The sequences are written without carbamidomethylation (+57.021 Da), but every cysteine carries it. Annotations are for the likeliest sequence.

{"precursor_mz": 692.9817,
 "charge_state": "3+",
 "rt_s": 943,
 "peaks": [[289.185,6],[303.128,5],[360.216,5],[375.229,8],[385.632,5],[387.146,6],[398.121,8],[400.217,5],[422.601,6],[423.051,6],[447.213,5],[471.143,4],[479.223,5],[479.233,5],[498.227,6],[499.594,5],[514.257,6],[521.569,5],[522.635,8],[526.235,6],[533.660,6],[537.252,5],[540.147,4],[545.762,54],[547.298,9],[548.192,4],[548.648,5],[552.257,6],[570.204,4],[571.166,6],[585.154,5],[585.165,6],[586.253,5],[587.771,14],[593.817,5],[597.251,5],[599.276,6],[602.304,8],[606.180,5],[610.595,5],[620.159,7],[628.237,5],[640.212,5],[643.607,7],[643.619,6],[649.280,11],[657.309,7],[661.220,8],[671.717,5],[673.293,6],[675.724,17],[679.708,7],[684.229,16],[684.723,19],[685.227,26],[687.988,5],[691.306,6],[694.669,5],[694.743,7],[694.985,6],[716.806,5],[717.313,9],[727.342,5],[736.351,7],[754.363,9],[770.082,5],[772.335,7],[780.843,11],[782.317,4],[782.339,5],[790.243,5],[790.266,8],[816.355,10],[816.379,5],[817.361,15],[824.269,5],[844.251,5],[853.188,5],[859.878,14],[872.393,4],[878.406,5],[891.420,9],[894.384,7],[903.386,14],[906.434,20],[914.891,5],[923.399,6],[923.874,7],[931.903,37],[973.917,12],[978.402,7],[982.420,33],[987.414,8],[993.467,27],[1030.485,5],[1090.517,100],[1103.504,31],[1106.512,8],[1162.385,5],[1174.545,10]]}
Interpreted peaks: internal GSSA (303.128), y3 (375.229), internal QEE (387.146), y9^2 (552.257), y10^2 (587.771), y12^2 (716.806), y6-H2O (736.351), y6 (754.363), y13-NH3^2 (772.335), y13^2 (780.843), y14^2 (816.379), y15^2 (859.878), y7 (891.420), y16-H2O^2 (894.384), y16^2 (903.386), y17-NH3^2 (923.399), y17^2 (931.903), y18-NH3^2 (973.917), y18^2 (982.420), y9 (1103.504), y10 (1174.545)
Proposed peptides: {"LTGSSAQEEAPDHSYESLR": "confident, 99%"}
PTMs: none; Theoretical neutral mass: 2075.9396 Da; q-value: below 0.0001; Neutral mass: 2075.923 Da

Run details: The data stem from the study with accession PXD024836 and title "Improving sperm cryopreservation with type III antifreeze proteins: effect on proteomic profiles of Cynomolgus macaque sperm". Sample conditions: organism: Macaca fascicularis; material: sperm. Proteins were digested with trypsin. These spectra were measured on timsTOF Pro.